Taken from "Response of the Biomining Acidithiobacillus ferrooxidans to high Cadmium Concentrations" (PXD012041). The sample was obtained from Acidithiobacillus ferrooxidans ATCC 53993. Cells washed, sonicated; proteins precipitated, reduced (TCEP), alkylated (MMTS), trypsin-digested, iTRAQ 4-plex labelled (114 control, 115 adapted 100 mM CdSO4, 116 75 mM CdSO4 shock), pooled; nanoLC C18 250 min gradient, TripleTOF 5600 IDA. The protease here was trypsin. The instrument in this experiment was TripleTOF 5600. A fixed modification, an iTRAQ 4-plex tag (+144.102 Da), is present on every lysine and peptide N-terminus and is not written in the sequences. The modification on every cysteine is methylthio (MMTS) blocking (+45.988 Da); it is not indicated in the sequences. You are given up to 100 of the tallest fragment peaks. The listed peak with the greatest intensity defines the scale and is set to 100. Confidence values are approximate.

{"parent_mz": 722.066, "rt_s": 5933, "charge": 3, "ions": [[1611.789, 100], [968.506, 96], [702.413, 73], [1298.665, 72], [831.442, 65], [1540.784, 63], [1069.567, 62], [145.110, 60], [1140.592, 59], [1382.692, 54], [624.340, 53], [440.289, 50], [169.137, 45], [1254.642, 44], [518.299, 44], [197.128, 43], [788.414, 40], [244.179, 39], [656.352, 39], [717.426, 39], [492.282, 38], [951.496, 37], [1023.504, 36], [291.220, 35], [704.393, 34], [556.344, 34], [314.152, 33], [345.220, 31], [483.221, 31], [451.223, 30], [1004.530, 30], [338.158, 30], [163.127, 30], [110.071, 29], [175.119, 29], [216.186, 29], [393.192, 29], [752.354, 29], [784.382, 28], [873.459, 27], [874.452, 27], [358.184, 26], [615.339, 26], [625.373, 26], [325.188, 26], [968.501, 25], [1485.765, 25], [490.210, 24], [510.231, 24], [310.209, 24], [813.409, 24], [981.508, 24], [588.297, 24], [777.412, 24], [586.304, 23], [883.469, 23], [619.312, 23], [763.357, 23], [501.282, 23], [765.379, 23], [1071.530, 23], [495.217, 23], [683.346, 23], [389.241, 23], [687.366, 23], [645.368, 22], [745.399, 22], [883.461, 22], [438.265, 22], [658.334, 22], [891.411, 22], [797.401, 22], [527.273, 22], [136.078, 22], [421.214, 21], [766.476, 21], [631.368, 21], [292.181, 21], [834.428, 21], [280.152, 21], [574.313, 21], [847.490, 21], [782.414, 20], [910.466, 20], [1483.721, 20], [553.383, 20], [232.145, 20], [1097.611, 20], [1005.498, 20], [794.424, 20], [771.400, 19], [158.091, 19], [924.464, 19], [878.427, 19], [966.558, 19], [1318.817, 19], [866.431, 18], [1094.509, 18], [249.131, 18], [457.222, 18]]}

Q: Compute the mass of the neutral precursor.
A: 2163.176 Da. Working: subtract the proton mass 1.00728 from the m/z, then multiply by 3.

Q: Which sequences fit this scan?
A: VPVIAGTGANATHEAIELTR
Confidence: 0.99
Other candidates: none found

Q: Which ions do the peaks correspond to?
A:
1611.789  y16
968.506  y8
702.413  y6
831.442  y7
1540.784  y15
1069.567  y9
145.110  intact tag
1140.592  y10
1382.692  y13
1254.642  y11
518.299  y4
244.179  b1
951.496  y8-NH3
110.071  Imm-H
175.119  y1
216.186  a1
310.209  internal PVI
619.312  y11-NH3++
683.346  y13-NH3++
797.401  y16-H2O++
631.368  y5
1483.721  y14
553.383  b4
158.091  y1-NH3